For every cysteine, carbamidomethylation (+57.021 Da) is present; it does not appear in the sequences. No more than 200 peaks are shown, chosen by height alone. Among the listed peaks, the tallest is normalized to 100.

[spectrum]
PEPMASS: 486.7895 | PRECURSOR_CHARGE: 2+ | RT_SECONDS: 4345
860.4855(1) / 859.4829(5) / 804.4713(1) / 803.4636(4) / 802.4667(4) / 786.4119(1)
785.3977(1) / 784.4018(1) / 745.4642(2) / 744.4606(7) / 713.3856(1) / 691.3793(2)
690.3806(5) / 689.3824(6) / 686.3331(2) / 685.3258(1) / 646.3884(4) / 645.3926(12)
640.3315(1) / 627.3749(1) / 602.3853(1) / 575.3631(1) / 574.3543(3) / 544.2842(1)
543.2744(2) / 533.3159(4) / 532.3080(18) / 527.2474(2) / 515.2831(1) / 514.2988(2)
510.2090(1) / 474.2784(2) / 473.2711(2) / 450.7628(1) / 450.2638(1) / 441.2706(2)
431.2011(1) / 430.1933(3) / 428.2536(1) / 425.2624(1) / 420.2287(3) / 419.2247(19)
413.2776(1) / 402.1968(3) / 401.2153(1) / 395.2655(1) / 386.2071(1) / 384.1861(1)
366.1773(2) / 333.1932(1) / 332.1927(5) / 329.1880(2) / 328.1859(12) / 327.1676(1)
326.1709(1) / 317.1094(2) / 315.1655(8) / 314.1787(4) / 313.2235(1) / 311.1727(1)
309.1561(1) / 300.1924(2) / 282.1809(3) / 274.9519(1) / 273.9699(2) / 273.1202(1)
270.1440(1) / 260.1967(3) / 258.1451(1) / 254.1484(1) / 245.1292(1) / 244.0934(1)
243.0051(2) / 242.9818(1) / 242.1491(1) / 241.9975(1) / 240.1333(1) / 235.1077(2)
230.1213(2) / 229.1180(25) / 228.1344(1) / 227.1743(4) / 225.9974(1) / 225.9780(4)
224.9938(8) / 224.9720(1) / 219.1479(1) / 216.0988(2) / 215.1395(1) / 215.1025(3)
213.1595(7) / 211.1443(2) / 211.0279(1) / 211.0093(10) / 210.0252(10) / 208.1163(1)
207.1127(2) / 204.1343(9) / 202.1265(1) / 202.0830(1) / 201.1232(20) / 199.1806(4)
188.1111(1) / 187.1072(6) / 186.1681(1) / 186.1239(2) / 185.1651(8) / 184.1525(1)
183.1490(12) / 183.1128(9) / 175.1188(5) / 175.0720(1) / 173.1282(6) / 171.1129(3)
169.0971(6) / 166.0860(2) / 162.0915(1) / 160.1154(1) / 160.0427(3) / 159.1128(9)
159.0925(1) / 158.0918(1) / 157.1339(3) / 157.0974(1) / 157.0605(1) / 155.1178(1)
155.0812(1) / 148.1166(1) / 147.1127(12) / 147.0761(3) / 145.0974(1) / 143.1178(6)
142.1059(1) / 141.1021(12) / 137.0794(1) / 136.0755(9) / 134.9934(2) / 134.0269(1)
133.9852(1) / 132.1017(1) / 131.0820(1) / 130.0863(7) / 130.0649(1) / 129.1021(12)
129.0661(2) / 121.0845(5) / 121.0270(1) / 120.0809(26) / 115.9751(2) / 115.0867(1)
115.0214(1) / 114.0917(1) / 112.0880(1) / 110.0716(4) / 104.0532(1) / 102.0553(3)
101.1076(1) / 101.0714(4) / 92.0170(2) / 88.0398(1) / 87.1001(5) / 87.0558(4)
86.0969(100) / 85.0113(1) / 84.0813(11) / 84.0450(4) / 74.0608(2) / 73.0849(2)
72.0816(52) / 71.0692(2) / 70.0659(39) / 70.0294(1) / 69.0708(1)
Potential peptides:
* LDVLLSQGK	0.99
Molecular formula: C43H77N11O14 | Mass error: -0.7 ppm | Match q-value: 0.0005 | From protein: UTP--glucose-1-phosphate uridylyltransferase (LOC100794066, I1LM73) | Residues: 211-219 | Protein's organism: Glycine max | Stretches of unproven order: none
Identified fragments:
- y_1, 147.1127
- y_2, 204.1343
- y_3, 332.1927
- y_4, 419.2247
- y_5, 532.3080
- y_6, 645.3926
- y_7, 744.4606
- y_8, 859.4829
- b_2, 229.1180
- b_3, 328.1859
- b_4, 441.2706
- y_1-H2O, 129.1021
- y_1-NH3, 130.0863
- y_2-H2O, 186.1239
- y_2-NH3, 187.1072
- y_3-NH3, 315.1655
- y_4-H2O, 401.2153
- y_4-NH3, 402.1968
- y_5-H2O, 514.2988
- y_5-NH3, 515.2831
- y_5-NH3++, 258.1451
- a_2, 201.1232
- a_3, 300.1924
- a_4, 413.2776
- VL-CO internal, 185.1651
- LL-CO internal, 199.1806
- VL internal, 213.1595
- DV internal, 215.1025
- SQ internal, 216.0988
- LL internal, 227.1743
- SQG internal, 273.1202
- imm(V), 72.0816
- imm(Q-NH3), 84.0450
- imm(K-NH3), 84.0813
- imm(L/I), 86.0969
- imm(D), 88.0398
- imm(Q), 101.0714
- imm(K), 101.1076
- imm(V) 13C, 73.0849
- imm(L/I) 13C, 87.1001
- y_1 13C, 148.1166
- VL-CO internal 13C, 186.1681
- y_2-NH3 13C, 188.1111
- a_2 13C, 202.1265
- b_2 13C, 230.1213
- b_3 13C, 329.1880
- y_3 13C, 333.1932
- y_4 13C, 420.2287
- y_5 13C, 533.3159
- y_7 13C, 745.4642
- y_8 13C, 860.4855
Further peaks fit a co-eluting peptide: APIDSNLLK (2+, m/z 485.78): b_2 169.0971, y_2 260.1967, b_3 282.1809, y_5 574.3543, y_6 689.3824, y_7 802.4667

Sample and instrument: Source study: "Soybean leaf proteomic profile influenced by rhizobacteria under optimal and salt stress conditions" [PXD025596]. The sample originates from Glycine max. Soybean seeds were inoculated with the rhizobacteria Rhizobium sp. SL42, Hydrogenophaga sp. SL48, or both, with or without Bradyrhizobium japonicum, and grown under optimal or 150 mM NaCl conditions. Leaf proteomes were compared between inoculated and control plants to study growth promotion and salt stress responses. Recorded for this sample: material: leaf; setting: growth chamber, vermiculite; time: 28 days after planting. Digested with trypsin. Instrument for these spectra: Q Exactive HF.